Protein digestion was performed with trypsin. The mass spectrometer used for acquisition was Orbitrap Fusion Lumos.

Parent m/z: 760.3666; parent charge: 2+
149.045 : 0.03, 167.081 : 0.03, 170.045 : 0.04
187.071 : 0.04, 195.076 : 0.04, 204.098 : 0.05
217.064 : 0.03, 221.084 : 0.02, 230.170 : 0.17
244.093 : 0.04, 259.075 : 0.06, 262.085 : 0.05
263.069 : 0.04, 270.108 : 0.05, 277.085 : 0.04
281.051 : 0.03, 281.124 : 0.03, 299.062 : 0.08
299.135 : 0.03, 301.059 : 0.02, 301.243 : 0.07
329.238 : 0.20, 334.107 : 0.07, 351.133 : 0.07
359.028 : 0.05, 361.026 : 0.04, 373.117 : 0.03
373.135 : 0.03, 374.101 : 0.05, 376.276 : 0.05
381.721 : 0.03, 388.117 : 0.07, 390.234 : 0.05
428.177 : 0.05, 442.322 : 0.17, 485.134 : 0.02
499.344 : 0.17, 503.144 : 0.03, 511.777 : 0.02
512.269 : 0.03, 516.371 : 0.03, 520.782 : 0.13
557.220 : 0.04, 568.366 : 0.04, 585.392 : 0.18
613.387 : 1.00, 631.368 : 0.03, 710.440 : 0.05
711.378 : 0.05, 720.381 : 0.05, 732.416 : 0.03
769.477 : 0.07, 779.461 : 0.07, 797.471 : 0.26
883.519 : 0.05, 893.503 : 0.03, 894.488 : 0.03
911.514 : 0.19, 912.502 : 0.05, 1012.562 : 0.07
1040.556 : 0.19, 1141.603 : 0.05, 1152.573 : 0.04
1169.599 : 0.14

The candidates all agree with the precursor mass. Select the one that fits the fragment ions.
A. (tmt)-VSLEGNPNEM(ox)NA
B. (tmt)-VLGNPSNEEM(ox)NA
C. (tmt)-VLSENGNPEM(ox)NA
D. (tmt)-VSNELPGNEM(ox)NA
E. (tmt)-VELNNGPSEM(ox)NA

B, which is (tmt)-VLGNPSNEEM(ox)NA.

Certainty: confident
Peak labels: y2-NH3 187.071 | y2 204.098 | whole tag 230.170 | internal NE 244.093 | internal EM(ox)-H2O 259.075 | internal M(ox)N 262.085 | internal EM(ox) 277.085 | internal NPS-H2O 281.124 | internal NPS 299.135 | a1 301.243 | b1 329.238 | y3-NH3 334.107 | y3 351.133 | internal NEE 373.135 | internal PSNE 428.177 | b2 442.322 | b3 499.344 | internal PSNEE 557.220 | a4 585.392 | b4 613.387 | b5 710.440 | a6 769.477 | b6-H2O 779.461 | b6 797.471 | a7 883.519 | b7-H2O 893.503 | b7-NH3 894.488 | b7 911.514 | a8 1012.562 | b8 1040.556 | a9 1141.603 | b9-NH3 1152.573 | b9 1169.599